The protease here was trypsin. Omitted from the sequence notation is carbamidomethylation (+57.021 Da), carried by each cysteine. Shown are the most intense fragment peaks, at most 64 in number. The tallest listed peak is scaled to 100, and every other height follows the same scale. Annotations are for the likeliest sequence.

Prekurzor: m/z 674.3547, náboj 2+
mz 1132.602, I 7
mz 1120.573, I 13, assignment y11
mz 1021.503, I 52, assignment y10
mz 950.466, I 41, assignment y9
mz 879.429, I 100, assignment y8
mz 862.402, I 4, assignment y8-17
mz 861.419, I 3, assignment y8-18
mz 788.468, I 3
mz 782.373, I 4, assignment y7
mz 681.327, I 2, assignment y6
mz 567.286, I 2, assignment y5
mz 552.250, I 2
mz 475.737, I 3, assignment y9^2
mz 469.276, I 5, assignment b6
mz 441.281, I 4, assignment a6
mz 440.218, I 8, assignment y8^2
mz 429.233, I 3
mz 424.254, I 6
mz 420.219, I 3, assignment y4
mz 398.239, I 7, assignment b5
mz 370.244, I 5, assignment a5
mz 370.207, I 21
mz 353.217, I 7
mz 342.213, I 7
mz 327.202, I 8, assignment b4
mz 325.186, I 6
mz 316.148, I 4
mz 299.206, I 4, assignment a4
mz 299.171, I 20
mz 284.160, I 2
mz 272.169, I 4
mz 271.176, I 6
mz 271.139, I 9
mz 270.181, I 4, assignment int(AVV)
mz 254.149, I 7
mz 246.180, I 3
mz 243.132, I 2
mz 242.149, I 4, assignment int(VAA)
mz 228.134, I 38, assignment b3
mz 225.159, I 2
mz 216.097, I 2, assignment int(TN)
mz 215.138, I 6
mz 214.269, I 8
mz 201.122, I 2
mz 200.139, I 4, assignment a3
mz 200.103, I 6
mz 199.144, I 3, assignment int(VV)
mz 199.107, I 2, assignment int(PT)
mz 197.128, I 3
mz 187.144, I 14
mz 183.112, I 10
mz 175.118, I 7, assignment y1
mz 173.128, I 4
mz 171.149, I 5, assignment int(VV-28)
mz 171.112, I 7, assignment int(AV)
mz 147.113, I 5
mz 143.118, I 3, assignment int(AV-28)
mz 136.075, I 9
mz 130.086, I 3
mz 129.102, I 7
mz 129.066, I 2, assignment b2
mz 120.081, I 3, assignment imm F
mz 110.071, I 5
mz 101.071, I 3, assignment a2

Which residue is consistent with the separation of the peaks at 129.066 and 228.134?
The gap comes to 99.068. The residue that fits is valine (V), residue mass 99.068.

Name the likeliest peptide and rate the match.
GAVVAAPTNFSGTR (confidence 99%)

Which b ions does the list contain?
b2, b3, b4, b5 and b6.

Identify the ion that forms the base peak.
At m/z 879.429: y8, corresponding to the last 8 residues (PTNFSGTR), charge 1+.

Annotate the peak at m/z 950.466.
The peak at m/z 950.466 is the ion y9, which here means the last 9 residues (APTNFSGTR), charge 1+.

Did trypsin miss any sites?
None.